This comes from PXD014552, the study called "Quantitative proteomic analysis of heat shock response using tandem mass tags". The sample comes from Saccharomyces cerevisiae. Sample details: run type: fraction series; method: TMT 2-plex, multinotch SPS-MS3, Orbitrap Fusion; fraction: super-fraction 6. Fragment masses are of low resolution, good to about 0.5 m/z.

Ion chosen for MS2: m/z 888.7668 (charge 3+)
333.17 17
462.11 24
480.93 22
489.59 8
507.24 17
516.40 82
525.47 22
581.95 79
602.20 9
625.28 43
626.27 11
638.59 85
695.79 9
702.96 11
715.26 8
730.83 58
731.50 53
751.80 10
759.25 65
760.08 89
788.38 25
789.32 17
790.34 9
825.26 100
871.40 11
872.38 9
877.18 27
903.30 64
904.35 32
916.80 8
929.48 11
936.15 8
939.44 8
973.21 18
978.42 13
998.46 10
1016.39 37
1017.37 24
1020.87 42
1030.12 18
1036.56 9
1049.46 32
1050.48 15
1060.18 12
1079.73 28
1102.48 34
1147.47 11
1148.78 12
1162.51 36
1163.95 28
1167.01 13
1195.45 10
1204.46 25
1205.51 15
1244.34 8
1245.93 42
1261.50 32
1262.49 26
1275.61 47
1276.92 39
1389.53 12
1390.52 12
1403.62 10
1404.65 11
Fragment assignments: y3 +GTR = 333.17, y4 +E = 462.11, y5 +Y = 625.28, y6 +Y = 788.38, y7 +D = 903.30, y8 +L = 1016.39, y9 +M = 1147.47, y10 +G = 1204.46, y11 +G = 1261.50, y12 +Q = 1389.53, y12^2 = 695.79, y13^2 +I = 751.80, b7 = 978.42, b8 +A = 1049.46, b9 +L = 1162.51, b10 +I = 1275.61, b11 +Q = 1403.62, b12^2 +G = 730.83, b13^2 +G = 759.25, b14^2 +M = 825.26, b16^2 +LD = 939.44, b17^2 +Y = 1020.87, b18^2 +Y = 1102.48, b19^2 +E = 1167.01, b20^2 +G = 1195.45, b21^2 +T = 1245.93, y8-H2O = 998.46, y11-NH3 = 1244.34, y5 isotope = 626.27, y7 isotope = 904.35, y8 isotope = 1017.37, b8 isotope = 1050.48, y10 isotope = 1205.51, y11 isotope = 1262.49, y12 isotope = 1390.52, b11 isotope = 1404.65
Candidate sequences: {"[TMT6plex]-TSIC[Carbamidomethyl]DATALIQGGMLDYYEGTR": "99%"}
PTMs: a TMT 6/10/11-plex tag on the N-terminus and carbamidomethylation on C4
Mass error: +0.4 ppm
Share of listed intensity explained: 57%
Species: Saccharomyces cerevisiae
Precursor neutral mass: 2663.279 Da
Order taken from the database: T1-T7